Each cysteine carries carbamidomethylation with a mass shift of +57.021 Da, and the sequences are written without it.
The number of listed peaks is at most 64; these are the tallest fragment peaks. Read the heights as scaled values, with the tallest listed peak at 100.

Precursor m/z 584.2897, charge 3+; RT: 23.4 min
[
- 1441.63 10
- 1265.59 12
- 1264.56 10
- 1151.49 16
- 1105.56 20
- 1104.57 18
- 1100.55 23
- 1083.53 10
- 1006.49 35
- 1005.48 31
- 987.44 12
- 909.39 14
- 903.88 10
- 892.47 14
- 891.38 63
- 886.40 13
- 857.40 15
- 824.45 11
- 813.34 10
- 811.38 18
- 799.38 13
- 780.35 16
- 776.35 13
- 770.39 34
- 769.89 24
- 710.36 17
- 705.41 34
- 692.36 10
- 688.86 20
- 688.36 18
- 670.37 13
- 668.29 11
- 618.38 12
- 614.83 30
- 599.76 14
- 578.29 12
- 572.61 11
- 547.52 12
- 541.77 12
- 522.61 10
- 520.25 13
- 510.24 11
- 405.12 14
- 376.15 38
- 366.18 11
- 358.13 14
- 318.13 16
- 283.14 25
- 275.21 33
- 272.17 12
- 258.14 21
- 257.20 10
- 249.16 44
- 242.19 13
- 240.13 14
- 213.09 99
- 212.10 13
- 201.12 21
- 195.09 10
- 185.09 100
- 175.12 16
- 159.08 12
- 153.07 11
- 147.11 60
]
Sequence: [Delta:H(2)C(2)]-ADYFKEEHSTELKK
Confidence in the match: strong
Modifications: an acetaldehyde adduct on the N-terminus
Share of listed intensity explained: 55%
Bond coverage: 10 of 13
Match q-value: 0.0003
Order not fixed by the main ion series: A1-D2, T10-L12
Ions assigned: 147.11 [y1] | 185.09 [a2] | 213.09 [b2] | 240.13 [KE-H2O internal] | 242.19 [LK internal] | 257.20 [y2-H2O] | 258.14 [KE internal] | 275.21 [y2] | 318.13 [STE internal] | 358.13 [b3-H2O] | 376.15 [b3] | 541.77 [y9-H2O^2] | 578.29 [precursor-H2O^3] | 614.83 [y10^2] | 618.38 [y5] | 688.36 [y11^2] | 688.86 [y11^2+i] | 705.41 [y6] | 769.89 [y12^2] | 770.39 [y12^2+i] | 780.35 [b6] | 891.38 [b7-H2O] | 909.39 [b7] | 1083.53 [y9-NH3] | 1100.55 [y9]

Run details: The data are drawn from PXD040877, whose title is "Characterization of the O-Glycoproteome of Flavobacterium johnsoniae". Organism of origin: Flavobacterium johnsoniae UW101. Recorded for this sample: strain: UW101; material: soluble fraction; extract: SDS-PAGE gel bands, trypsin digest. Digestion of the proteins employed trypsin. Analysis was carried out on Orbitrap Fusion Lumos.